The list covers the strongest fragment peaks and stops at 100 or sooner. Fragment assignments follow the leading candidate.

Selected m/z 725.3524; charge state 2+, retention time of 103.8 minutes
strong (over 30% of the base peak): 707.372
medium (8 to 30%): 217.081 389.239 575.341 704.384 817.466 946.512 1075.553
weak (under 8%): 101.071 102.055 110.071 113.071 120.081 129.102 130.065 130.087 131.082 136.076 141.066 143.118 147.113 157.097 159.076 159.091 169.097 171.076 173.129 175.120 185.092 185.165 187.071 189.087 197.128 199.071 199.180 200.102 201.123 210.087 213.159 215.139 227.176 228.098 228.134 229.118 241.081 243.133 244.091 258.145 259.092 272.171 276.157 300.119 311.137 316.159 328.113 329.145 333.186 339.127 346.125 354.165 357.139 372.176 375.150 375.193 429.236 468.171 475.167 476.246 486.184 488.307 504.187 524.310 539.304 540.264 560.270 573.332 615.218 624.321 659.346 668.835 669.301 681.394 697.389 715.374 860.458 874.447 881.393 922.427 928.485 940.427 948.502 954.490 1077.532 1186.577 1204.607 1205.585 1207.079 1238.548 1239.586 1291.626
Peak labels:
* 147.113 = y1
* 276.157 = y2
* 389.239 = y3
* 488.307 = y4
* 575.341 = y5
* 704.384 = y6
* 817.466 = y7
* 946.512 = y8
* 1075.553 = y9
* 1204.607 = y10
* 1291.626 = y11
* 159.076 = b2
* 375.150 = b4
* 504.187 = b5
* 129.102 = y1-H2O
* 130.087 = y1-NH3
* 258.145 = y2-H2O
* 1186.577 = y10-H2O
* 141.066 = b2-H2O
* 228.098 = b3-H2O
* 357.139 = b4-H2O
* 486.184 = b5-H2O
* 615.218 = b6-H2O
* 131.082 = a2
* 328.113 = internal SEE-H2O
* 346.125 = internal SEE
* 354.165 = internal EEL-H2O
* 372.176 = internal EEL
* 429.236 = internal LESV
* 475.167 = internal SEEE
* 102.055 = imm E
Ranking:
#1 GTSEEELESVLEK | 99%
Precursor mass error: +1.4 ppm
Intensity explained: 37%
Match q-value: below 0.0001
Neutral mass: 1448.690 Da
Residues whose order the peaks leave open: G1-T2

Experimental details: This sample is of Arabidopsis thaliana origin. Recorded for this sample: material: seedlings; time: 8 days growth, 6 h biotin labelling; medium: liquid medium; extract: streptavidin-purified biotinylated proteins, on-bead trypsin digest. The sample was digested using trypsin. Instrument used: Q Exactive Plus.